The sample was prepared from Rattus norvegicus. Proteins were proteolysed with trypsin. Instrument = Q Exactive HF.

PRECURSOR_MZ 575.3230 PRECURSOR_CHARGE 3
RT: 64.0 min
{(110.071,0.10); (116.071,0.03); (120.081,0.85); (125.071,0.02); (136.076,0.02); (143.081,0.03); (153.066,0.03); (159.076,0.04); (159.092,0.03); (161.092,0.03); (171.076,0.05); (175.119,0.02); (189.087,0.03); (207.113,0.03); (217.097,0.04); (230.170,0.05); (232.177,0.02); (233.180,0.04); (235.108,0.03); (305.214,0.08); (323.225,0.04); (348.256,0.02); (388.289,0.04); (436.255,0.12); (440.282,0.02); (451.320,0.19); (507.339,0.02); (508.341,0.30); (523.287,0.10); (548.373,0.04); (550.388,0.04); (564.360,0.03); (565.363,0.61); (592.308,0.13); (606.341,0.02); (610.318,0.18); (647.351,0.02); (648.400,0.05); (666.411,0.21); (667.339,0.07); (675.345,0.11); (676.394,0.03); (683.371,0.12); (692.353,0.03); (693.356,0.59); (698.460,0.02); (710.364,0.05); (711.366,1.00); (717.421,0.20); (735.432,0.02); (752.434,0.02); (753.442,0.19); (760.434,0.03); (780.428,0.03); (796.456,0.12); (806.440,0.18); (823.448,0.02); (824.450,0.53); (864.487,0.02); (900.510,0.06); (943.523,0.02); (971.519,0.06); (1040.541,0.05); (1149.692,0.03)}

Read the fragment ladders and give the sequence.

From precursor m/z 575.3230 and charge 3+, the neutral mass comes to 1722.947 Da.

y series from the C-terminal end, starting value H2O + H+ (19.018):
y1 451.320: +432.302 = K(+304.21)
y2 508.341: +57.021 = G
y3 565.363: +57.022 = G
y4 666.411: +101.048 = T
y5 753.442: +87.031 = S
y6 900.510: +147.068 = F
Remaining mass between the last y ion and MH+: 823.44 = an open gap

b ions, from the N-terminus, starting at a proton (1.007):
b1 436.255: +435.248 = M with the terminal +304.21
b2 523.287: +87.032 = S
b3 610.318: +87.031 = S
b4 711.366: +101.048 = T
b5 824.450: +113.084 = L/I
b6 971.519: +147.069 = F

Peptide matched to the spectrum: [TMTpro]-MSSTIFSTGGK[TMTpro], computed mass 1722.947 Da. The steps do not tell L from I, so the letters chosen there are not shown by the ladders.

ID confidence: 0.99
Peak assignments: 120.081: Imm-F; 159.076: int TG; 161.092: int ST-CO; 171.076: int ST-H2O; 189.087: int ST; 207.113: int FS-CO; 217.097: int FS-H2O; 235.108: int FS; 305.214: cleaved tag; 436.255: b1; 451.320: y1; 508.341: y2; 523.287: b2; 565.363: y3; 592.308: b3-H2O; 610.318: b3; 648.400: y4-H2O; 666.411: y4; 683.371: a4; 693.356: b4-H2O; 711.366: b4; 735.432: y5-H2O; 753.442: y5; 796.456: a5; 806.440: b5-H2O; 824.450: b5; 900.510: y6; 943.523: a6; 971.519: b6; 1040.541: b7-H2O